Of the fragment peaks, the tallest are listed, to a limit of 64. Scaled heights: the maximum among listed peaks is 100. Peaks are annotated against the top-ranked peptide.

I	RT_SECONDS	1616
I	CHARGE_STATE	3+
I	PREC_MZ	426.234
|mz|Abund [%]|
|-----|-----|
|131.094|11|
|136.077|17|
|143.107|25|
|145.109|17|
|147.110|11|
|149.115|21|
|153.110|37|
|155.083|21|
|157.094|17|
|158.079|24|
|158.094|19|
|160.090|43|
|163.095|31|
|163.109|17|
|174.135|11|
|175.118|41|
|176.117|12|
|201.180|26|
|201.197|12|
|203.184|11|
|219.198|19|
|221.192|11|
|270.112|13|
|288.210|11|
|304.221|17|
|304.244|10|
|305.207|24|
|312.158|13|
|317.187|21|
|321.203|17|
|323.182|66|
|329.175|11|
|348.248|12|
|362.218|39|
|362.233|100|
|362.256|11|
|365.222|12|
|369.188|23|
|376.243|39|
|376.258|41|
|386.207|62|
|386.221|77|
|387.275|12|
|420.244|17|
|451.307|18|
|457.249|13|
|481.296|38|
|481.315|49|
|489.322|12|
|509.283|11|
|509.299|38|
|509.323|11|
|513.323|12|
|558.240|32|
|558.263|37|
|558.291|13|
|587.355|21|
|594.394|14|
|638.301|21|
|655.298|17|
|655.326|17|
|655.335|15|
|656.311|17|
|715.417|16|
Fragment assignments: 175.118 is y1; 386.221 is y4; 558.263 is y6; 655.326 is y7; 362.233 is b1; 509.299 is b2; 158.094 is y1-NH3; 369.188 is y4-NH3; 638.301 is y7-NH3; 481.315 is a2; 594.394 is a3
Suggested sequence: [iTRAQ8plex]-GFLPGDGPGR
Reliability: 99%
Other contenders: none found
Mods: an iTRAQ 8-plex tag on the N-terminus; Chemical formula: C50[13C]7H89N16[15N]O16; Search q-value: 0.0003; Protein: SH3 and PX domains 2B (SH3PXD2B, A0ABI7YQJ4); Location: 726-735; Precursor neutral mass: 1275.680 Da

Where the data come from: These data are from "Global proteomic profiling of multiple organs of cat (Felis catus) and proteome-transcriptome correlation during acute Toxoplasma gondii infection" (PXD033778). Organism: Felis catus. The sample was digested using trypsin. Note that the instrument was TripleTOF 5600.